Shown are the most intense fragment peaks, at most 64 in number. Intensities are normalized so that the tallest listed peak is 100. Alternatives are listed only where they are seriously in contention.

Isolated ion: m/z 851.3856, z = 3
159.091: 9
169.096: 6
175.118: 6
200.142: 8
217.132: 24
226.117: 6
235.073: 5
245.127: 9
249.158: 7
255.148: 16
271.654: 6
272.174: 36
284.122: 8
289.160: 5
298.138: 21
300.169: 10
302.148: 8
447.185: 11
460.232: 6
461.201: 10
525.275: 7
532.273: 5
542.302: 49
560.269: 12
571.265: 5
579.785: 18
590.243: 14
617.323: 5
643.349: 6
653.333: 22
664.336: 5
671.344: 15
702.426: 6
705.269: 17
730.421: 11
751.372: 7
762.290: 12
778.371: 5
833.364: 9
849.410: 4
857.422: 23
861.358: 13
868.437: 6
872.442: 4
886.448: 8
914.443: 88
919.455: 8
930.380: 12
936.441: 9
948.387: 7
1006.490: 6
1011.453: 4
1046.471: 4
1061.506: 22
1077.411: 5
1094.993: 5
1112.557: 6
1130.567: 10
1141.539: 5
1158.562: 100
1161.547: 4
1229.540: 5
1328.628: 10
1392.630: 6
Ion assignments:
mz,ion
175.12,y1
289.16,y2
542.30,y5
271.65,y5^2
671.34,y6
857.42,y7
914.44,y8
1061.51,y9
1158.56,y10
579.79,y10^2
1392.63,y12
300.17,b2
525.28,y5-NH3
653.33,y6-H2O
1141.54,y10-NH3
1328.63,y12-CH4SO
1229.54,b11-H2O
272.17,a2
169.10,internal-PA
217.13,internal-PF-CO
235.07,internal-SM(ox)
245.13,internal-PF
284.12,internal-T(fo)PG
298.14,internal-PAE
302.15,internal-PFG
461.20,internal-PAEY
590.24,internal-PAEYE
705.27,internal-PAEYED
159.09,W immonium
Proposed peptide: WLPAEYEDGVSM(ox)PFGWT(fo)PGVNR
Probability: 40%

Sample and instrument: Sample source (organism): Mus musculus. Sample conditions: material: neutrophils; treatment: fMLP; bait GST-Rac1-G15A; extract: GST-Rac1-G15A pull-down, high-pH reversed-phase fractions. The peptides result from digestion with trypsin. Acquired on Orbitrap Fusion Lumos with HCD.